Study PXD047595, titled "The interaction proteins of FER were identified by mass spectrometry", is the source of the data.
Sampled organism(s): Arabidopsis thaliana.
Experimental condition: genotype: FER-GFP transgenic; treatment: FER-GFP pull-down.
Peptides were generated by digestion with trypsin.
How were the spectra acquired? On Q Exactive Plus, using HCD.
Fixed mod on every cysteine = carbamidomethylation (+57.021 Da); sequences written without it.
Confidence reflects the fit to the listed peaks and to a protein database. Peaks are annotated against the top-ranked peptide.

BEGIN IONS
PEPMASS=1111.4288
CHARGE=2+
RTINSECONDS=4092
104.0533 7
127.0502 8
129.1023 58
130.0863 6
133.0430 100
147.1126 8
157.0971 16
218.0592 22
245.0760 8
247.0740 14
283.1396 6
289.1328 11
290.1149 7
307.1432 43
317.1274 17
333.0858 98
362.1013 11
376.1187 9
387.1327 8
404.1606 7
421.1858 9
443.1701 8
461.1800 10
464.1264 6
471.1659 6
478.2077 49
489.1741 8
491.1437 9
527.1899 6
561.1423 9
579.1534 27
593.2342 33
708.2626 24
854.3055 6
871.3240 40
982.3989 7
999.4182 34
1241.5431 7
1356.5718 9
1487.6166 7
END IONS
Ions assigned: y1 +K 147.11 | y2 +C 307.14 | y3 +N 421.19 | y4 +G 478.21 | y5 +D 593.23 | y6 +D 708.26 | y7 +Y 871.32 | y8 +K 999.42 | y10 +EI 1241.54 | y11 +D 1356.57 | y12 +M 1487.62 | b2 +GV 157.10 | b3 +C 317.13 | b5 +GD 489.17 | y1-NH3 130.09 | y2-NH3 290.11 | y3-NH3 404.16 | y4-NH3 461.18 | y7-NH3 854.31 | y8-NH3 982.40 | b5-H2O 471.17 | a2 129.10 | a3 289.13 | int. CG 218.06 | int. DE 245.08 | int. DM 247.07 | int. CGD 333.09 | int. DMD 362.10 | int. MDE 376.12 | int. CGDM 464.13 | int. DMDE 491.14 | imm. M 104.05 | imm. C(cam) 133.04
Top hit: GVCGDMDMDEIKYDDGNCK (99%)
PTMs: only the fixed ones | Elemental formula: C87H136N24O36S4 | Calculated monoisotopic mass: 2220.8432 Da | Matched intensity: 91% | Measured neutral mass: 2220.843 Da | Residues the ladder does not order: G1-V2, G4-D5, M6-D7, E10-I11